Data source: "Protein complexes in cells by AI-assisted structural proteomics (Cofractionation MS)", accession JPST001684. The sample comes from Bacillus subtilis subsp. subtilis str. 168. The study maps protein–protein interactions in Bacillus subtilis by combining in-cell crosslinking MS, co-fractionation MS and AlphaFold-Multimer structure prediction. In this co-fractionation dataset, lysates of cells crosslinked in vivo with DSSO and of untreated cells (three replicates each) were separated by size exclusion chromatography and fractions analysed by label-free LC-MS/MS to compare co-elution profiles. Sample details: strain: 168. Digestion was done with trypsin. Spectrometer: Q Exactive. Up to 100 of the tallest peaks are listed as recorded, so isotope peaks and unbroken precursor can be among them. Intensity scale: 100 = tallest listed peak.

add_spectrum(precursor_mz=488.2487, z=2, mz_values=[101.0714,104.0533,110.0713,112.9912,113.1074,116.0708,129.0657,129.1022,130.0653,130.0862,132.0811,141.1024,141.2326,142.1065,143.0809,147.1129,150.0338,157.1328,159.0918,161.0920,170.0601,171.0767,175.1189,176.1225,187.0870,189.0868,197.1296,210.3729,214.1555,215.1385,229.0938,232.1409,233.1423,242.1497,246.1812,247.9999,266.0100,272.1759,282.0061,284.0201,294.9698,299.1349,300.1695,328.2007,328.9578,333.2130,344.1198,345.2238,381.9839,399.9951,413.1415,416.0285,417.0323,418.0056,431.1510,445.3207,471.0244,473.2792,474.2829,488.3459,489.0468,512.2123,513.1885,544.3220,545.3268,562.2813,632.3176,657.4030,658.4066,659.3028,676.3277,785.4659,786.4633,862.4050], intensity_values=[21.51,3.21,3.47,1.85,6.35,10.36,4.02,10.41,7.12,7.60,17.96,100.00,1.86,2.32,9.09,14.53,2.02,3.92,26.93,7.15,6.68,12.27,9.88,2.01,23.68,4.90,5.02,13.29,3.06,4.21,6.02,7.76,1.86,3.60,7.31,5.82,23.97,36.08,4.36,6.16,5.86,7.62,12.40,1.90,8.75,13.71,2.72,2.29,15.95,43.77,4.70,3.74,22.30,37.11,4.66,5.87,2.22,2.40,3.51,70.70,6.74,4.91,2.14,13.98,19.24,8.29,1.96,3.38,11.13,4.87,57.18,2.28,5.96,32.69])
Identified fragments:
m/z 676.3277: y6
m/z 272.1759: a2
m/z 862.4050: y7
m/z 159.0918: Imm-W
m/z 147.1129: y1
m/z 333.2130: y3
m/z 300.1695: b2
m/z 129.1022: y1-H2O
m/z 562.2813: y5
m/z 130.0862: y1-NH3
m/z 246.1812: y2
m/z 659.3028: y6-NH3
m/z 431.1510: internal NNDS
m/z 344.1198: internal NND
Putative peptide: LWNNDSVK
Est. probability: 99%
Modifications: none
Elemental formula: C43H66N12O14
Share of listed intensity explained: 27%
Cleavages seen: 6 of 7
Measured neutral mass: 974.483 Da
Residues whose order the peaks leave open: N4-D5